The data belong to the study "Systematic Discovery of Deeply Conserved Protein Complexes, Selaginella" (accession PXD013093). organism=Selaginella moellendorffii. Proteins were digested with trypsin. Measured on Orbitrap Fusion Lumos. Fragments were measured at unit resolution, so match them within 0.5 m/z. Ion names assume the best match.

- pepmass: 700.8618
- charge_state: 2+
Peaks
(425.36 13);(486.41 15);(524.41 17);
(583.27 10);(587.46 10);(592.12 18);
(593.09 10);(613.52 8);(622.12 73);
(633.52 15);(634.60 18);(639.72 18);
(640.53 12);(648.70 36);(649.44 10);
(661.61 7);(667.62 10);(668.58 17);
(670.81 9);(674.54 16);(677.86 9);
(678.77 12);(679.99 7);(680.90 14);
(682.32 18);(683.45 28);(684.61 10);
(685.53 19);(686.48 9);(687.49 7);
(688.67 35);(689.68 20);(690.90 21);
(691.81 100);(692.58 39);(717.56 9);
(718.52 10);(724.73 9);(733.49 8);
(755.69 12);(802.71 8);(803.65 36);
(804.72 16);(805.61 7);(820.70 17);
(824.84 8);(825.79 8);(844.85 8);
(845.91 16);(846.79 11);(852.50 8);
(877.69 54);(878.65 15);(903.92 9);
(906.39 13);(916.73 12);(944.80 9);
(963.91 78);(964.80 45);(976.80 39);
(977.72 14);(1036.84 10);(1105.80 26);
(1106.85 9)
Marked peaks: 820.70 (y8+), 877.69 (y9+ +G), 976.80 (y10+ +V), 1105.80 (y11+ +E), 622.12 (y12++ +H), 425.36 (b4+), 524.41 (b5+ +V), 852.50 (b9+), 1036.84 (b11+ +AL), 674.54 (y7-NH3+), 803.65 (y8-NH3+), 804.72 (y8-NH3+ 13C), 878.65 (y9+ 13C), 977.72 (y10+ 13C), 1106.85 (y11+ 13C)
Possible identities:
1) SAHEVGEAAALFAK [near certain, 99%]
Mods: none
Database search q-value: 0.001
Order not shown by the fragments: S1-A2, E7-A9, A10-L11, F12-K14